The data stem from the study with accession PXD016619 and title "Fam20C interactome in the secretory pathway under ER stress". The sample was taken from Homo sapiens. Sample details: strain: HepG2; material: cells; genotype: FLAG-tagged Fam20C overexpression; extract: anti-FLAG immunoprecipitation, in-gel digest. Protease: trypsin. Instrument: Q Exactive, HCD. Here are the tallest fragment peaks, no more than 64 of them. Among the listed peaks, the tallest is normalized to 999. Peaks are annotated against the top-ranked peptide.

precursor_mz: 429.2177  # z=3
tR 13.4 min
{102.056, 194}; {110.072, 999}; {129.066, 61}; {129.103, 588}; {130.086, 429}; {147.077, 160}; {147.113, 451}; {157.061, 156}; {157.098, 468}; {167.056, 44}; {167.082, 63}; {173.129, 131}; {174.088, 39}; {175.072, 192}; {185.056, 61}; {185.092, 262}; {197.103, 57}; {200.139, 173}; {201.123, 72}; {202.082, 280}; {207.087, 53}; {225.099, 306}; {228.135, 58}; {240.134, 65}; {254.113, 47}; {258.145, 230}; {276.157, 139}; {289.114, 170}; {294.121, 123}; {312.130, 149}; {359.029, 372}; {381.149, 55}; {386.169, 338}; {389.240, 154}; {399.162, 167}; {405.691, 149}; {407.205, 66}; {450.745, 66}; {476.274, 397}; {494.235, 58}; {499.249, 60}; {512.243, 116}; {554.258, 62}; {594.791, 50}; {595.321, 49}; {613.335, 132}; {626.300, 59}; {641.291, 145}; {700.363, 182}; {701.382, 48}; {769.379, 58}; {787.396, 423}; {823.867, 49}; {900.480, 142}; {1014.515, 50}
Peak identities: 147.11 (y(1)); 276.16 (y(2)); 389.24 (y(3)); 476.27 (y(4)); 613.34 (y(5)); 700.36 (y(6)); 787.40 (y(7)); 900.48 (y(8)); 450.75 (y(8)++); 1014.52 (y(9)); 594.79 (y(11)++); 185.09 (b(2)); 386.17 (b(4)); 499.25 (b(5)); 405.69 (b(8)++); 129.10 (y(1)-H2O); 130.09 (y(1)-NH3); 258.15 (y(2)-H2O); 595.32 (y(5)-H2O); 769.38 (y(7)-H2O); 167.08 (b(2)-H2O); 254.11 (b(3)-H2O); 157.10 (a(2)); 147.08 (int SS-CO); 157.06 (int SS-H2O); 173.13 (int LS-CO); 174.09 (int SN-CO); 175.07 (int SS); 197.10 (int SH-CO); 200.14 (int NL-CO); 201.12 (int LS); 202.08 (int SN); 207.09 (int SH-H2O); 225.10 (int SH); 228.14 (int NL); 289.11 (int SSN); 294.12 (int SSH-H2O); 312.13 (int SSH); 399.16 (int SSHS); 102.06 (E immonium); 110.07 (H immonium)
Proposed peptide: PSSNLSSHSLEK
Certainty: 0.99
Modifications: none | Theoretical neutral mass: 1284.6310 Da | Share of listed intensity explained: 87% | Backbone bonds with an ion: 11 of 11 | Protein: Extracellular serine/threonine protein kinase FAM20C (FAM20C, Q8IXL6) | Position in protein: 98-109 | Neutral mass: 1284.631 Da | Peptide ends: one end was not made by the enzyme | Stretches of unproven order: none